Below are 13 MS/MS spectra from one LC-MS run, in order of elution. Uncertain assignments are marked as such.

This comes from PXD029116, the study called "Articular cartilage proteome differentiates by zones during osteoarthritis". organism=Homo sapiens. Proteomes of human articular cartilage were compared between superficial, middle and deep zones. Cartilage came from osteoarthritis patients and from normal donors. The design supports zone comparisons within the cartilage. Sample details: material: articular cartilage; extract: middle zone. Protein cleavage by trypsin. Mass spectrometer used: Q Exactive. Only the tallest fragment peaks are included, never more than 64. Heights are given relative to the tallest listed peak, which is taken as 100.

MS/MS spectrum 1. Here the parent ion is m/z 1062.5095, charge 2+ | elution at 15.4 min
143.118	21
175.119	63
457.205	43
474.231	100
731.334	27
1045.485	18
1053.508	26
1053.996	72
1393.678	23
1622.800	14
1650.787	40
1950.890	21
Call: GIQGPQGP[+15.9949]RGDKGEAGEP[+15.9949]GER [unlikely, 20%] / GIQGP[+15.9949]QGPRGDKGEAGEP[+15.9949]GER [unlikely, 20%]
Same sequence; the site is what is uncertain.
Explained peaks for the leading candidate: {"y4+": 474.231, "parent-NH3++": 1053.996, "y1+": 175.119, "y4-NH3+": 457.205, "b17+": 1650.787, "y7+": 731.334, "parent-H2O++": 1053.508, "b14+": 1393.678, "a2+": 143.118, "y10+": 1045.485, "a17+": 1622.800}

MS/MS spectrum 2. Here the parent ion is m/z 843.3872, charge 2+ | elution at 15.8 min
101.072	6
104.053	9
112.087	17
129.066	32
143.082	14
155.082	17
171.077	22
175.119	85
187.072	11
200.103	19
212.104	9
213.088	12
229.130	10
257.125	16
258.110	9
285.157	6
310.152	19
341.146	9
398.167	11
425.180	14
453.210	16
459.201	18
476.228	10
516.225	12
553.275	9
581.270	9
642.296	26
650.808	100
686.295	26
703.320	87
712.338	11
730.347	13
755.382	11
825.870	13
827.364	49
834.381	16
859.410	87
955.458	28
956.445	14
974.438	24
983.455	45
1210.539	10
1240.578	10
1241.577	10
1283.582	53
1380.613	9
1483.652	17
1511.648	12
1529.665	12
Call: GAAGEP[+15.9949]GRDGVP[+15.9949]GGP[+15.9949]GMR [likely, 70%]
Explained peaks: {"y13++": 650.808, "y7+": 703.320, "y9+": 859.410, "y1+": 175.119, "y13-NH3+": 1283.582, "b9+": 827.364, "b11+": 983.455, "b2+": 129.066, "a11+": 955.458, "y7-NH3+": 686.295, "y13-NH3++": 642.296, "y10+": 974.438, "internal P[+15.9949]G": 171.077, "b3+": 200.103, "y4-NH3+": 459.201, "a17+": 1483.652, "imm. R-NH3": 112.087, "parent-H2O++": 834.381, "b4+": 257.125, "internal AA": 143.082, "b17+": 1511.648, "y5-NH3+": 516.225, "internal GE": 187.072, "b8+": 712.338, "internal P[+15.9949]GGP[+15.9949]G": 398.167, "b14+": 1210.539, "y4+": 476.228, "a4+": 229.130, "imm. M": 104.053, "internal AGE": 258.110, "internal P[+15.9949]GGP[+15.9949]": 341.146, "b16+": 1380.613, "a2+": 101.072}

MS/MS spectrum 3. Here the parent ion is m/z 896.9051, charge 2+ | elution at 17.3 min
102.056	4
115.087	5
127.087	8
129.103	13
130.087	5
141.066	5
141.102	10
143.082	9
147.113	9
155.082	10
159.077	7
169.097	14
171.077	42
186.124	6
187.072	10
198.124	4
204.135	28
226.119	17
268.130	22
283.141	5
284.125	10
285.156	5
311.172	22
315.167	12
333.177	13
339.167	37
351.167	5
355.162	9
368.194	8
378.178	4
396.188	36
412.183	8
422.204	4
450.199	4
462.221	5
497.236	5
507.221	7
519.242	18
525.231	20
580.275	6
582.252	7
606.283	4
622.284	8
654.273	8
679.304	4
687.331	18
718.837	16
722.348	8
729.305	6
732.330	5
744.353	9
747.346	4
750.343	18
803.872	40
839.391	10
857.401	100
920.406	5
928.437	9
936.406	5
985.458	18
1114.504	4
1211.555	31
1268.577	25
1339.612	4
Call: GEPGSAGPQ[+0.9840]GPPGPSGEEGK [likely, 75%]
Explained peaks: {"y9+": 857.401, "y18++": 803.872, "internal PGPS": 339.167, "internal PGPSG": 396.188, "y2+": 204.135, "internal PGPSGE": 525.231, "y5+": 519.242, "internal AGP": 226.119, "y3+": 333.177, "y1-H2O+": 129.103, "y3-H2O+": 315.167, "b2+": 187.072, "b3+": 284.125, "y9-H2O+": 839.391, "internal AGPQ[+0.9840]": 355.162, "y1+": 147.113, "a2+": 159.077, "y2-H2O+": 186.124, "y4+": 462.221, "y1-NH3+": 130.087, "y11-H2O++": 497.236, "b11+": 936.406, "imm. E": 102.056}

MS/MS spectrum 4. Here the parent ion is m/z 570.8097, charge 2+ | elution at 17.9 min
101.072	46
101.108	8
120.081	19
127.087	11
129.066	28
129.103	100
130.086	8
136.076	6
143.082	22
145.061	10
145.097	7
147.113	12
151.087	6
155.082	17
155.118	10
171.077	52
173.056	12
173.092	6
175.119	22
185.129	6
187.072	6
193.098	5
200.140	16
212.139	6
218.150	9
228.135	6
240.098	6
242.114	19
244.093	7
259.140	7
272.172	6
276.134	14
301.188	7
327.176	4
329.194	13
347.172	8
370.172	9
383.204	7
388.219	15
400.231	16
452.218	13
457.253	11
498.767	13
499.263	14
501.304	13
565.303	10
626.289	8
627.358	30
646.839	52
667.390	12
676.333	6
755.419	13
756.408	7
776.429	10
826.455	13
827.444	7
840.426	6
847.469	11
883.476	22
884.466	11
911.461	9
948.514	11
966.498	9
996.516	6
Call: KTAFQISM[+15.9949]AK [probable, 90%]
Precursor mass error: +3.5 ppm
Explained peaks: {"y1-H2O+": 129.103, "imm. Q": 101.072, "imm. F": 120.081, "y2-H2O+": 200.140, "y4-CH4SO+": 388.219, "y4+": 452.218, "y5-CH4SO+": 501.304, "y1+": 147.113, "y8-CH4SO+": 847.469, "y9-CH4SO+": 948.514, "y5+": 565.303, "b7+": 776.429, "y2+": 218.150, "y8+": 911.461, "y1-NH3+": 130.086, "a1+": 101.108, "b3+": 301.188, "b2-H2O+": 212.139, "y6-NH3+": 676.333, "y7+": 840.426}

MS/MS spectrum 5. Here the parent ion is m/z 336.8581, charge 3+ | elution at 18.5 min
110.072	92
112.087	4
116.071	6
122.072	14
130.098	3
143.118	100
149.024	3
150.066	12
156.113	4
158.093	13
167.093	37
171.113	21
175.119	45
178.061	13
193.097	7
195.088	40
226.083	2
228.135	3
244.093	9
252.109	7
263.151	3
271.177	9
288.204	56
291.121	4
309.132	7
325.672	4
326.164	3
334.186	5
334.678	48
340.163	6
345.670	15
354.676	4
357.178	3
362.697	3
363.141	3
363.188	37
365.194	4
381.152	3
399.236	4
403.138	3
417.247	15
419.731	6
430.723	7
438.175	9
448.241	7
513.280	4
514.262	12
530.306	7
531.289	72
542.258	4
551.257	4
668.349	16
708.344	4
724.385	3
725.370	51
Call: LGLGHNQ[+0.9840]IR [confident, 98%]
Precursor mass error: +1.2 ppm
Explained peaks: {"a2+": 143.118, "imm. H": 110.072, "y4+": 531.289, "y2+": 288.204, "y6+": 725.370, "y5++": 334.678, "y1+": 175.119, "internal GH": 195.088, "y6++": 363.188, "internal GH-CO": 167.093, "b2+": 171.113, "y5+": 668.349, "y3+": 417.247, "y1-NH3+": 158.093, "y4-NH3+": 514.262, "internal GHNQ[+0.9840]": 438.175, "internal NQ[+0.9840]": 244.093, "y2-NH3+": 271.177, "y8++": 448.241, "internal HN": 252.109, "internal GHN": 309.132, "y7++": 419.731, "internal GLGH": 365.194, "imm. R-NH3": 112.087, "y6-NH3+": 708.344, "y3-H2O+": 399.236, "y6-NH3++": 354.676, "y4-H2O+": 513.280, "y5-NH3++": 326.164, "internal GLG": 228.135, "internal NQ[+0.9840]I": 357.178, "internal HNQ[+0.9840]": 381.152}

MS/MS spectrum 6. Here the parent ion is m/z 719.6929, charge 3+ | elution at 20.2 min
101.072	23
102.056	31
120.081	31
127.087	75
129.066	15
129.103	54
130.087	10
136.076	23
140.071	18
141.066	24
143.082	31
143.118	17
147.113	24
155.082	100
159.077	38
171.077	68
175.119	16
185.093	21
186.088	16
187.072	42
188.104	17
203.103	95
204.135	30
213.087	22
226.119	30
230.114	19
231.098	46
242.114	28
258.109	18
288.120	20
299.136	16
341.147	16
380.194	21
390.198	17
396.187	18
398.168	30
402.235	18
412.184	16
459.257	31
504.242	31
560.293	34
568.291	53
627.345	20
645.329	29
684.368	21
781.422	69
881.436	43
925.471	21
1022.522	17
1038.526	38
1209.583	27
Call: GETGAVGAPGAPGPP[+15.9949]GSPGPAGPTGK [possible, 60%] / GETGAVGAPGAP[+15.9949]GPPGSPGPAGPTGK [unlikely, 10%]
Same sequence; the site is what is uncertain.
Explained peaks for the leading candidate: {"y9+": 781.422, "y1-H2O+": 129.103, "y13++": 568.291, "b2+": 187.072, "y12+": 1038.526, "a2+": 159.077, "y5+": 459.257, "imm. E": 102.056, "internal GAP": 226.119, "y2+": 204.135, "b5-H2O+": 398.168, "y15++": 645.329, "internal GSP": 242.114, "y1+": 147.113, "internal PGAPG": 380.194, "y11+": 925.471, "y8+": 684.368, "y7+": 627.345, "b3+": 288.120, "internal TGA": 230.114, "internal P[+15.9949]GS": 258.109, "y4+": 402.235, "internal GSPG": 299.136, "internal P[+15.9949]GSPG": 412.184, "y1-NH3+": 130.087}

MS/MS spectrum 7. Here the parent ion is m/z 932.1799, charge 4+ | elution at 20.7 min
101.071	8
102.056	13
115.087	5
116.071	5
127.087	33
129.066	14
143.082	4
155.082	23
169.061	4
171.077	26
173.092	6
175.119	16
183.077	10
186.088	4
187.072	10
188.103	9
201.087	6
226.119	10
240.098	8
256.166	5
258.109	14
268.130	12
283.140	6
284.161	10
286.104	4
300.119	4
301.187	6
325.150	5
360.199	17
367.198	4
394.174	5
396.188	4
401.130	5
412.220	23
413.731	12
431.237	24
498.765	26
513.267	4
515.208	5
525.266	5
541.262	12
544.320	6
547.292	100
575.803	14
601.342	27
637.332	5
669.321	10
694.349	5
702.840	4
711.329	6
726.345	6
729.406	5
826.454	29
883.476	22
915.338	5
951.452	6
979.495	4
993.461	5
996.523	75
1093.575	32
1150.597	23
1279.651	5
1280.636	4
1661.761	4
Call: AGEP[+15.9949]GLQGPAGPP[+15.9949]GEKGEP[+15.9949]GDDGP[+15.9949]SGAEGPP[+15.9949]GPQGLAGQR [unlikely, 25%] / AGEP[+15.9949]GLQGPAGP[+15.9949]P[+15.9949]GEKGEP[+15.9949]GDDGPSGAEGPP[+15.9949]GPQGLAGQR [unlikely, 10%]
Same sequence; the site is what is uncertain.
Explained peaks for the leading candidate: {"y11++": 547.292, "y10+": 996.523, "internal GP-CO": 127.087, "y11+": 1093.575, "y8+": 826.454, "y6+": 601.342, "internal P[+15.9949]G": 171.077, "y10++": 498.765, "y4+": 431.237, "internal P[+15.9949]GLQ": 412.220, "y12+": 1150.597, "internal GP": 155.082, "y9+": 883.476, "y3+": 360.199, "y1+": 175.119, "b2+": 129.066, "b3+": 258.109, "y12++": 575.803, "imm. E": 102.056, "y8++": 413.731, "internal GPP[+15.9949]": 268.130, "b6+": 541.262, "internal GE": 187.072, "internal PQ": 226.119, "b7+": 669.321, "internal P[+15.9949]S-H2O": 183.077, "internal P[+15.9949]GL": 284.161, "b3-H2O+": 240.098, "a2+": 101.071, "b8+": 726.345, "internal QGP": 283.140, "internal P[+15.9949]S-CO": 173.092, "b11+": 951.452, "y5+": 544.320, "internal P[+15.9949]S": 201.087, "y13+": 1279.651, "internal P[+15.9949]GDD": 401.130, "internal P[+15.9949]SGAEG": 515.208, "internal GPP[+15.9949]G": 325.150, "y7+": 729.406, "internal PP[+15.9949]GEK": 525.266, "internal P[+15.9949]G-CO": 143.082, "a6+": 513.267, "internal QG": 186.088, "internal GE-H2O": 169.061, "y10-NH3+": 979.495, "internal GEP[+15.9949]": 300.119, "internal P[+15.9949]GPQ": 396.188, "internal P[+15.9949]GD": 286.104}

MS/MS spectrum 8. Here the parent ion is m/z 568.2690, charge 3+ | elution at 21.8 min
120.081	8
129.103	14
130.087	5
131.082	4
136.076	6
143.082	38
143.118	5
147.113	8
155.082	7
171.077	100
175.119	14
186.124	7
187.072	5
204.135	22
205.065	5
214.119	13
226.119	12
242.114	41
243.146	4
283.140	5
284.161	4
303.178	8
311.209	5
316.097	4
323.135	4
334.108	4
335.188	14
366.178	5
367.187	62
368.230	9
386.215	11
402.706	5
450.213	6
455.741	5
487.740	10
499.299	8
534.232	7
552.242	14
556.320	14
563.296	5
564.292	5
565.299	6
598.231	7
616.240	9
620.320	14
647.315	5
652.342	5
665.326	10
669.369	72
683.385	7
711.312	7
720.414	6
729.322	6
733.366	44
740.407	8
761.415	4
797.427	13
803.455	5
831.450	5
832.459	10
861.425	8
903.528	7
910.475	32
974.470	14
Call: GEM[+15.9949]GPAGIP[+15.9949]GAP[+15.9949]GLM[+15.9949]GAR [likely, 70%]
Explained peaks: {"y7-CH4SO+": 669.369, "y7++": 367.187, "y7+": 733.366, "internal P[+15.9949]GA": 242.114, "y10-CH4SO+": 910.475, "y1+": 175.119, "y6+": 620.320, "y10+": 974.470, "y7-CH4SO++": 335.188, "y6-CH4SO+": 556.320, "b7-CH4SO+": 552.242, "y9-CH4SO+": 797.427, "internal GPA": 226.119, "y4-CH4SO+": 386.215, "b8-CH4SO+": 665.326, "y10++": 487.740, "b7+": 616.240, "y3+": 303.178, "y9+": 861.425, "y8-CH4SO+": 740.407, "y5-CH4SO+": 499.299, "b7-H2O+": 598.231, "b8-H2O+": 711.312, "b8+": 729.322, "y4+": 450.213, "b2+": 187.072, "y8++": 402.706, "internal GPAG": 283.140, "y10-CH4SO++": 455.741, "y5+": 563.296, "internal GIP[+15.9949]": 284.161, "b3+": 334.108, "b3-H2O+": 316.097}

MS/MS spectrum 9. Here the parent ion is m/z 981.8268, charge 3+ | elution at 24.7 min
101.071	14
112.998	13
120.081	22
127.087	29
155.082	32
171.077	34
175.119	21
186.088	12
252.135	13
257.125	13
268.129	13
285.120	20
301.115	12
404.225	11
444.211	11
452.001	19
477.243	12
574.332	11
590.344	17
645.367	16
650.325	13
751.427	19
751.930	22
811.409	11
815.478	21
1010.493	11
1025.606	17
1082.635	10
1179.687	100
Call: GDAGQP[+15.9949]GEKGSP[+15.9949]GAQGPP[+15.9949]GAPGPLGIAGITGAR [unlikely, 30%]
Explained peaks: {"y13+": 1179.687, "internal P[+15.9949]G": 171.077, "internal GP": 155.082, "internal GP-CO": 127.087, "y1+": 175.119, "y9+": 815.478, "y13++": 590.344, "y11+": 1025.606, "y7+": 645.367, "imm. Q": 101.071, "internal PGP": 252.135, "internal AGQ": 257.125, "internal GPP[+15.9949]": 268.129, "internal GQ": 186.088, "b4+": 301.115, "y6+": 574.332, "y4+": 404.225, "y12+": 1082.635}

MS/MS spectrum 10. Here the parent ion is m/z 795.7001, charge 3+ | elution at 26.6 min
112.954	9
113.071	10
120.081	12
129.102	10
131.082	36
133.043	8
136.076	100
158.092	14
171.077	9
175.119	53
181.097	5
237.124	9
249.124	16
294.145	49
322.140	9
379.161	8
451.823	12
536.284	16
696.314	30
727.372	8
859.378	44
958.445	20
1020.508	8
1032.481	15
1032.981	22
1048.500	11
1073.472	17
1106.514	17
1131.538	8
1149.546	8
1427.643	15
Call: [+57.0215]-TYGVRPSTETYDVYC[+57.0215]FVDR [likely, 70%]
Explained peaks: {"imm. Y": 136.076, "y1+": 175.119, "a2+": 294.145, "y6+": 859.378, "a1+": 131.082, "y5+": 696.314, "y17++ isotope": 1032.981, "y7+": 958.445, "y8+": 1073.472, "y4+": 536.284, "y17++": 1032.481, "b12+": 1427.643, "y1-NH3+": 158.092, "imm. F": 120.081, "b9+": 1048.500, "b2+": 322.140, "a9+": 1020.508, "b10-H2O+": 1131.538, "b3+": 379.161, "imm. C(cam)": 133.043, "b10+": 1149.546}

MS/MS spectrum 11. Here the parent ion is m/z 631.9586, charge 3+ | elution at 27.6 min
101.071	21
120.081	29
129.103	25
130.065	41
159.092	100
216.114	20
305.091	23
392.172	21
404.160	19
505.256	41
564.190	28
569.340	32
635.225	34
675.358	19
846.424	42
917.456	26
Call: [+57.0215]-SC[+57.0215]VC[+57.0215]AVGWAGNGILC[+57.0215]GR [probable, 90%]
Precursor mass error: +5.1 ppm
Explained peaks: {"imm. W": 159.092, "y8+": 846.424, "y4+": 505.256, "b5+": 635.225, "b4+": 564.190, "y9+": 917.456, "b2+": 305.091, "y3+": 392.172, "y6+": 675.358, "b3+": 404.160}

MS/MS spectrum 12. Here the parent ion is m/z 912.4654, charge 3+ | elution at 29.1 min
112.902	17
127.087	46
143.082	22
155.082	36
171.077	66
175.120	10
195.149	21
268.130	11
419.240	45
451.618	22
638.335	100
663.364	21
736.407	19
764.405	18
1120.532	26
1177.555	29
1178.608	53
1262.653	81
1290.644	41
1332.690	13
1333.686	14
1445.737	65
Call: GPP[+15.9949]GRP[+15.9949]GLP[+15.9949]GADGLP[+15.9949]GPPGTM[+15.9949]LMLPFR [unlikely, 25%] / GP[+15.9949]P[+15.9949]GRPGLP[+15.9949]GADGLP[+15.9949]GPP[+15.9949]GTMLMLPFR [unlikely, 10%]
Same sequence; the site is what is uncertain.
Explained peaks for the leading candidate: {"y11++": 638.335, "a14+": 1262.653, "internal P[+15.9949]G": 171.077, "y13+": 1445.737, "y10+": 1178.608, "a2+": 127.087, "y3+": 419.240, "b14+": 1290.644, "b2+": 155.082, "b13+": 1177.555, "b12+": 1120.532, "internal P[+15.9949]G-CO": 143.082, "y5+": 663.364, "a8+": 736.407, "b8+": 764.405, "y12+ isotope": 1333.686, "y12+": 1332.690, "b3+": 268.130, "y1+": 175.120}

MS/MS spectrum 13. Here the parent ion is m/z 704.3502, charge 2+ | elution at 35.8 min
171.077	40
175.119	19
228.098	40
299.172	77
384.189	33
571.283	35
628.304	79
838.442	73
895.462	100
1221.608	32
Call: GEP[+15.9949]GGVGPIGPP[+15.9949]GER [unlikely, 35%]
Explained peaks: {"y9+": 895.462, "y6+": 628.304, "y8+": 838.442, "internal P[+15.9949]G": 171.077, "internal P[+15.9949]GG": 228.098, "y5+": 571.283, "internal P[+15.9949]GGVG": 384.189, "y1+": 175.119}